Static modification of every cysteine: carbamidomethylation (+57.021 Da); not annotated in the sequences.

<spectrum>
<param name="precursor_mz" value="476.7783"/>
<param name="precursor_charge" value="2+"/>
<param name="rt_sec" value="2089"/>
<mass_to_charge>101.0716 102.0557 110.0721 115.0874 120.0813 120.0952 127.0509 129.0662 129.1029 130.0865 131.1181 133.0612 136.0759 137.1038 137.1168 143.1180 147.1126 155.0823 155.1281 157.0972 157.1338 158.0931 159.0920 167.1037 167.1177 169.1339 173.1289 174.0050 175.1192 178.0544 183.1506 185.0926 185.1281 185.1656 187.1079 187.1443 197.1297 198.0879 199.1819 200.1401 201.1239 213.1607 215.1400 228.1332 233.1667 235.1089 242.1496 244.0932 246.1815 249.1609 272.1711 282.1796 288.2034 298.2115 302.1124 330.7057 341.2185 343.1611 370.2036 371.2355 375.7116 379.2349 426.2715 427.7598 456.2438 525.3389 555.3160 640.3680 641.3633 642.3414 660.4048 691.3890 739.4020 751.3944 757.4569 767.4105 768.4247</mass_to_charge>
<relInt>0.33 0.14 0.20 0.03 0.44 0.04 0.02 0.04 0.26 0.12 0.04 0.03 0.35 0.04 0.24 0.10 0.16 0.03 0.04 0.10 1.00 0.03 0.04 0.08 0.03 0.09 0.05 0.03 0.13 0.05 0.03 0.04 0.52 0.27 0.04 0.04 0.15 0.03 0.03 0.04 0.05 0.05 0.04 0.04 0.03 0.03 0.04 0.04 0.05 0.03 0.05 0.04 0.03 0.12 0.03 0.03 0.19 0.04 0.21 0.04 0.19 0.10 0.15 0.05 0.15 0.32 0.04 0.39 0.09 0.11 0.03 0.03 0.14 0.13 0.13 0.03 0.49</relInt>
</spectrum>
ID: ALQDVQIR(+10.01) (confidence 99%)
Modified residues: a heavy SILAC label on R8
Molecular formula: C34[13C]6H71N9[15N]4O13
Calculated monoisotopic mass: 951.5377 Da
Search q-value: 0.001
Source protein: Enhancer of mRNA-decapping protein 4 (EDC4, Q6P2E9)
Position in protein: 515-522
Precursor neutral mass: 951.542 Da
Stretches of unproven order: A1-L2
What each peak is: 101.0716 (imm(Q)), 157.1338 (a2), 167.1177 (b2-H2O), 185.1281 (b2), 298.2115 (y2), 341.2185 (int(VQI)), 343.1611 (int(QDV)), 375.7116 (y6-H2O^2), 426.2715 (y3), 456.2438 (int(LQDV)), 525.3389 (y4), 640.3680 (y5), 751.3944 (b7-NH3), 768.4247 (b7)

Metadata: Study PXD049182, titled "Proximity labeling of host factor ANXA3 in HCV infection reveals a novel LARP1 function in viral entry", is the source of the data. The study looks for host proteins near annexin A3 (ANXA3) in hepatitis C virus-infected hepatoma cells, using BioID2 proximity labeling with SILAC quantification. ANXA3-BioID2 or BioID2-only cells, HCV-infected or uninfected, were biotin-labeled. Sample details: organism: Homo sapiens; hepatitis C virus; strain: Huh7.5; material: cell lysate streptavidin pull-down; extract: biotinylated proteins, streptavidin enrichment, in-gel trypsin digest. The sample was digested using trypsin. Instrument: Q Exactive, HCD.